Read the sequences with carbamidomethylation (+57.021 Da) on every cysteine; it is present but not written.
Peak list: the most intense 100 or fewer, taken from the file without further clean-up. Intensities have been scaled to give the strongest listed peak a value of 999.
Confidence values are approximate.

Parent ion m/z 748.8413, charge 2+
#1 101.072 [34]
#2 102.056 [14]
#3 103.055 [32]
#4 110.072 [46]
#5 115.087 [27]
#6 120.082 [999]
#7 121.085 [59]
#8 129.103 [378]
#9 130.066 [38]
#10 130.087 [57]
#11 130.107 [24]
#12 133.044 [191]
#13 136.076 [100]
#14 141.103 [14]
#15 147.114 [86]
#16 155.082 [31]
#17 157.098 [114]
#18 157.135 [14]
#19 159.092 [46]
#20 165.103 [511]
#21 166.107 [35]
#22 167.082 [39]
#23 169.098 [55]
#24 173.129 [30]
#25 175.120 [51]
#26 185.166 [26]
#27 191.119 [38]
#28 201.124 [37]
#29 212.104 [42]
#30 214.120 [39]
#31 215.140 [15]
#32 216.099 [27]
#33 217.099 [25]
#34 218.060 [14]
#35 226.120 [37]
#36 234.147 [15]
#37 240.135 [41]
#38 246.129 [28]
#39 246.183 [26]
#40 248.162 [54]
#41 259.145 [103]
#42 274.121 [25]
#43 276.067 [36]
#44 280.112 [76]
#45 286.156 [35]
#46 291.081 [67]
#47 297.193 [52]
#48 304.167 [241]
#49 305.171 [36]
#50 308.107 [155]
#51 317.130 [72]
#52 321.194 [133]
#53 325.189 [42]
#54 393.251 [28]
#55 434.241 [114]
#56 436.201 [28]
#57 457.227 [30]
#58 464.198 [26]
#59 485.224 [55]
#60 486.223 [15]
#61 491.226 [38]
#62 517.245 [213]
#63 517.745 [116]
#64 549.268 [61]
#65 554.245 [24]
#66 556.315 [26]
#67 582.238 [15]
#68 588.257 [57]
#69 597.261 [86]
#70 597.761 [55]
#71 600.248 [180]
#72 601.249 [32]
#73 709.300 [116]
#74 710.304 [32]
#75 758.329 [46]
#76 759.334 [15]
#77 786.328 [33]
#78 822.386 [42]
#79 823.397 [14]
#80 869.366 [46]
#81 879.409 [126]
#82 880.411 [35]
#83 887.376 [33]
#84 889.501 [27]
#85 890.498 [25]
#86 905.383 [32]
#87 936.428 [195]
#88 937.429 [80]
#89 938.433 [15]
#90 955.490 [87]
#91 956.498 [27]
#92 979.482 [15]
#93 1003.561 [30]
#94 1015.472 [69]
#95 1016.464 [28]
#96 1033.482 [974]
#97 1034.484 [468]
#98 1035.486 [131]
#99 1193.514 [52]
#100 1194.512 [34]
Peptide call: GVFCPGGLCDWTK 99%
Chemical formula: C66H97N17O19S2
Monoisotopic mass: 1495.6588 Da
Intensity explained: 71%
Bonds covered: 11 of 12
Source protein: A disintegrin and metalloproteinase with thrombospondin motifs 12 (ADAMTS12, P58397)
Residues: 1447-1459
Neutral mass: 1495.668 Da
Order not shown by the fragments: G1-V2
Ions assigned: F immonium = 120.082 | y9 = 1033.482 | y9 13C = 1034.484 | a2 = 129.103 | b3 = 304.167 | y9^2+ = 517.245 | y8 = 936.428 | C(cam) immonium = 133.044 | PGGLCD internal = 600.248 | FC internal = 308.107 | y9 13C2 = 1035.486 | y7 = 879.409 | y9^2+ 13C = 517.745 | y5 = 709.300 | b2 = 157.098 | y3 = 434.241 | y10^2+ = 597.261 | y1 = 147.114 | y8 13C = 937.429 | FC-28 internal = 280.112 | y9-18 = 1015.472 | y4 = 549.268 | F immonium 13C = 121.085 | y10-18^2+ = 588.257 | y1-17 = 130.087 | PGGLC internal = 485.224 | y10^2+ 13C = 597.761 | y2 = 248.162 | y10 = 1193.514 | W immonium = 159.092 | PGG internal = 212.104 | y6 = 822.386 | PGGL internal = 325.189 | b3 13C = 305.171 | CD internal = 276.067 | b3-18 = 286.156 | y7 13C = 880.411 | y10 13C = 1194.512 | y5 13C = 710.304 | PGGLCD internal 13C = 601.249 | PG internal = 155.082 | a4 = 436.201 | b4 = 464.198 | a2 13C = 130.107 | PGGLC internal 13C = 486.223 | y8 13C2 = 938.433

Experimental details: Source species: Homo sapiens. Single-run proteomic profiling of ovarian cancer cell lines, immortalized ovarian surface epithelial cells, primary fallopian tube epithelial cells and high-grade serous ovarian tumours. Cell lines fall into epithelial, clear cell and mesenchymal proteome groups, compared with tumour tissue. The sample: material: cell line; strain: OVCA433. The protease used was trypsin. Peptide fragmentation: HCD.